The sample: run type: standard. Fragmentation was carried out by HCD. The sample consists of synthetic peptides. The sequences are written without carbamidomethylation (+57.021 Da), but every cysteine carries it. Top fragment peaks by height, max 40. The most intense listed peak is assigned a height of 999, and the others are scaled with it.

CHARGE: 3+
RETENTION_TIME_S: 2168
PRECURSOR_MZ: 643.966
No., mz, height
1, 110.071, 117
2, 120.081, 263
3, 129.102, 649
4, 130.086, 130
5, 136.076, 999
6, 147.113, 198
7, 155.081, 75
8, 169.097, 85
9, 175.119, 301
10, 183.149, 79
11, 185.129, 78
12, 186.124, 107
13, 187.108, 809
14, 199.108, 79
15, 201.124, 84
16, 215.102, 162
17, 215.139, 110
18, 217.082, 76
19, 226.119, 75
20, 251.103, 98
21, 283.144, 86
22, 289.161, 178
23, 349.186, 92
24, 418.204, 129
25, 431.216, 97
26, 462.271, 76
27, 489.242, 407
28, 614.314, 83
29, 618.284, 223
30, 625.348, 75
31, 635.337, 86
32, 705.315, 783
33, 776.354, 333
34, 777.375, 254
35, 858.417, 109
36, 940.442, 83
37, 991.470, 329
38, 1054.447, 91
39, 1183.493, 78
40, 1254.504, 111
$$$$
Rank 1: DVYGKLAEDYASEAENR (confidence 99%)
Mods: none; Monoisotopic mass: 1928.8752 Da; Explained intensity: 63%; Measured neutral mass: 1928.876 Da
Ion assignments: {"y1": 175.119, "y2": 289.161, "y3": 418.204, "y4": 489.242, "y5": 618.284, "y6": 705.315, "y7": 776.354, "y9": 1054.447, "y10": 1183.493, "b2": 215.102, "b9": 991.470, "a2": 187.108, "int LA": 185.129, "int GK": 186.124, "int SE": 217.082, "int YGK": 349.186, "int YGKL": 462.271, "immonium Y": 136.076}